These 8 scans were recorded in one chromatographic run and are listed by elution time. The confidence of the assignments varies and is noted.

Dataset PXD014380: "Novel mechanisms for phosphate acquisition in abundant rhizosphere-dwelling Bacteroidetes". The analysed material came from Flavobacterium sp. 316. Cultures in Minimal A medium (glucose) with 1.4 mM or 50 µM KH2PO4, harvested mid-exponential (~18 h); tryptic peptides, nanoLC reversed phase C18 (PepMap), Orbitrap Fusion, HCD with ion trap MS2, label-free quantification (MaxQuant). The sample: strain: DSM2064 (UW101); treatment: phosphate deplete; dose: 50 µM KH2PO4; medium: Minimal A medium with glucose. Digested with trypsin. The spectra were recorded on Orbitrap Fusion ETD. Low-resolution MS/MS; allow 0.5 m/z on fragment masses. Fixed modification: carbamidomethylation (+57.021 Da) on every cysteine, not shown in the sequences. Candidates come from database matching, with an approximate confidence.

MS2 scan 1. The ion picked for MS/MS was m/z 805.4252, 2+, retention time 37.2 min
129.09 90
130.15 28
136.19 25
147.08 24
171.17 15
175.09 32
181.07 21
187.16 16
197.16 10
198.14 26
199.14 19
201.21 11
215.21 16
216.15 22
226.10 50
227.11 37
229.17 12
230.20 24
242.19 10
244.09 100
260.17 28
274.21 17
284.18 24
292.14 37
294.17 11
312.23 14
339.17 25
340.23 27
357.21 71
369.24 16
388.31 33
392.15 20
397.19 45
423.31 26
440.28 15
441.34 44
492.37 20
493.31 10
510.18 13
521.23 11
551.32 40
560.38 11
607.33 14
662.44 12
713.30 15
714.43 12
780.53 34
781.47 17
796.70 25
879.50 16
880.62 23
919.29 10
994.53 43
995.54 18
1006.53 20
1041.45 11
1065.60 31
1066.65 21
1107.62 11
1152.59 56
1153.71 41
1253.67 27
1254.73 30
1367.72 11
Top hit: not identified

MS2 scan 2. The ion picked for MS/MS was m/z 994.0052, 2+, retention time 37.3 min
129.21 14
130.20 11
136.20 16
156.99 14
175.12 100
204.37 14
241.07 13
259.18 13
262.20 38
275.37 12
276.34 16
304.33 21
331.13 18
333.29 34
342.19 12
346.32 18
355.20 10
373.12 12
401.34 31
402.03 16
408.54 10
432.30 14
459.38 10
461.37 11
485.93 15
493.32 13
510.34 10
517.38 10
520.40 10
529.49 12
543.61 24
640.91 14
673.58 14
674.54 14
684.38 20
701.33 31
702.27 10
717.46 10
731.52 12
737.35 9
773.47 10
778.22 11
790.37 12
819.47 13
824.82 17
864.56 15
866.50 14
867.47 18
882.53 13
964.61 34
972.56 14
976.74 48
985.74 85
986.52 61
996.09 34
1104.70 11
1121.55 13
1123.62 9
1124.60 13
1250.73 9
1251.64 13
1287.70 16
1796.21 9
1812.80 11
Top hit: R(me)FNAVVYKEENLYGDR
Estimated confidence: 30%
Identified fragments: immonium Y = 136.20, y1-H2O = 156.99, y1 = 175.12, b3 = 432.30, y4-NH3 = 493.32, y4 = 510.34, a6 = 673.58, b6-NH3 = 684.38, b6 = 701.33, b6 M+1 = 702.27, y6 = 737.35, b7 = 864.56, y7 = 866.50, b9-NH3 = 1104.70, b9 = 1121.55, y9 = 1123.62, b10 = 1250.73, b15 = 1812.80

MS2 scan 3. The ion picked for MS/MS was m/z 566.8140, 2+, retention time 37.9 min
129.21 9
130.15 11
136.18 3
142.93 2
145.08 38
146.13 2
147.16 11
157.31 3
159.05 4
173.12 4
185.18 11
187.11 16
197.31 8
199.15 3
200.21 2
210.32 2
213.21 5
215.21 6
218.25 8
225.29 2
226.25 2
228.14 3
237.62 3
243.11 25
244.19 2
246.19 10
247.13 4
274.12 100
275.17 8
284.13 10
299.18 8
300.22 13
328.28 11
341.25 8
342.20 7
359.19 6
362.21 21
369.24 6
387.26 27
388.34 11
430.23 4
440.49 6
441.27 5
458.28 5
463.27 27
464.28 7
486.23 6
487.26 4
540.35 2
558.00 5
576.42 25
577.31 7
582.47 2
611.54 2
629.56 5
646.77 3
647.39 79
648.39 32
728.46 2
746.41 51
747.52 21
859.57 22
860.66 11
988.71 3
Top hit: unidentified

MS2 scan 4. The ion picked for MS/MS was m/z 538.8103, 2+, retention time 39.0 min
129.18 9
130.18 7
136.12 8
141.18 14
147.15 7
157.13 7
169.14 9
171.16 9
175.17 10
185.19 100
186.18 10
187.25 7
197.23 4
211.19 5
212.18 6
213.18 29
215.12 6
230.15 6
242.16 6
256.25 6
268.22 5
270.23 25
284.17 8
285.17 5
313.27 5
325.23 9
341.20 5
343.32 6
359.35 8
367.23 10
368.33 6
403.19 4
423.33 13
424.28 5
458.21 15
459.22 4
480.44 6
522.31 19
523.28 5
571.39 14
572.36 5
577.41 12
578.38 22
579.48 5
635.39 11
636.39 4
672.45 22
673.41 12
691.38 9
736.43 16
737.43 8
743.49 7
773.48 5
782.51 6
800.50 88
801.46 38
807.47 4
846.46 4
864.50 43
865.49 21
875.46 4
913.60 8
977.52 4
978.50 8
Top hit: VLGATLVSM(ox)R(me)
Estimated confidence: 65%
Identified fragments: y1-H2O = 171.16, a2 = 185.19, b2 = 213.18, a3 = 242.16, b3 = 270.23, a4 = 313.27, b4 = 341.20, y3 = 423.33, y4 = 522.31, y4 M+1 = 523.28, y5 = 635.39, y6 = 736.43, y6 M+1 = 737.43, y7 = 807.47, y8-H2O = 846.46, y8 = 864.50, y8 M+1 = 865.49, y9 = 977.52

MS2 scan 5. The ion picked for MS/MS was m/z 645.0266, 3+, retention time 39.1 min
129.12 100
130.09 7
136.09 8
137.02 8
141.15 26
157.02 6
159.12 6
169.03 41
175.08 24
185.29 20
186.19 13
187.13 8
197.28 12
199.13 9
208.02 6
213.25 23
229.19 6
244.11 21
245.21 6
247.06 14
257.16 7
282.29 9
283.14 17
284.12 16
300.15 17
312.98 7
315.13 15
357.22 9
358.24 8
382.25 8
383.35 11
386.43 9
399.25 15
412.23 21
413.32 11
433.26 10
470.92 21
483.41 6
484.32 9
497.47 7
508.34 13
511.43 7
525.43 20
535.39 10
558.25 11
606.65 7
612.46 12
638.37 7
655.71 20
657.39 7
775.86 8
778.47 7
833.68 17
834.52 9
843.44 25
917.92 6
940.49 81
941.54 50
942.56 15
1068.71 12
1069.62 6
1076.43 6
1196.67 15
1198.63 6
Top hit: none found

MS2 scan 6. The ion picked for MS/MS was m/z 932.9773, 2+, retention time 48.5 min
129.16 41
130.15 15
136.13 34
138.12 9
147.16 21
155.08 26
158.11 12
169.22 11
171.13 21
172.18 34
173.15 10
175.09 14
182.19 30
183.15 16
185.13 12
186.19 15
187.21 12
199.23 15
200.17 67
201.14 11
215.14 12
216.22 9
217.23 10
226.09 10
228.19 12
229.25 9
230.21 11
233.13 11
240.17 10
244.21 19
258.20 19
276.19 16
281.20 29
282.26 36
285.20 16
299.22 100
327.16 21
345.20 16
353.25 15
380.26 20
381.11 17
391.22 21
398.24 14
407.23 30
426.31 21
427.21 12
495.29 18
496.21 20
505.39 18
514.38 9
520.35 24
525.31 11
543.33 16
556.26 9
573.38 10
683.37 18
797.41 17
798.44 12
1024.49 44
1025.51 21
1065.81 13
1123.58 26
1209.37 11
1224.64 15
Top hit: unknown

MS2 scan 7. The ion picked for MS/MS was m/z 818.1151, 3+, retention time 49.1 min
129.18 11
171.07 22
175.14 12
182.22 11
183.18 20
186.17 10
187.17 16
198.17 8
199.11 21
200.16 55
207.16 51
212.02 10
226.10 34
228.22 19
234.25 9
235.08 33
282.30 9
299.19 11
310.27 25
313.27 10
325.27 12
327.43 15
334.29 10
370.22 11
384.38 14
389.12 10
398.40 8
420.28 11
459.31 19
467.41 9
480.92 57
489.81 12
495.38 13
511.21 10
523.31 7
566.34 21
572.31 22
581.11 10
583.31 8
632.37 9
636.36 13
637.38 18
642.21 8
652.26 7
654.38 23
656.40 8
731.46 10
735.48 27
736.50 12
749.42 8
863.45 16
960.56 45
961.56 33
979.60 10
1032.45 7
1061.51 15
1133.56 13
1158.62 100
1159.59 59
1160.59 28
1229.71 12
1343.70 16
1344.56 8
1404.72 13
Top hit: none found

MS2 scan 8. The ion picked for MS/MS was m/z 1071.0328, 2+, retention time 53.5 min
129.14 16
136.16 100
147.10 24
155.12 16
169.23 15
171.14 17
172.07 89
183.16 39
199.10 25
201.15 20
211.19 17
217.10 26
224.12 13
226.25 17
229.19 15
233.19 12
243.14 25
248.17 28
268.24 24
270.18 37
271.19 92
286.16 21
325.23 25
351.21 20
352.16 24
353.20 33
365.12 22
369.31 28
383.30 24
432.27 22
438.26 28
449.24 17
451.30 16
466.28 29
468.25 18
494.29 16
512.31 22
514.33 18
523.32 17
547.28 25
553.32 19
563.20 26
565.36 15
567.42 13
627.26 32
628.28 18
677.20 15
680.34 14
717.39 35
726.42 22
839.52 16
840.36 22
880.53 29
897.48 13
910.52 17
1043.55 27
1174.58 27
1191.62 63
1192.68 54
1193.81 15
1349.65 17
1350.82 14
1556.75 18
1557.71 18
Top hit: no peptide assigned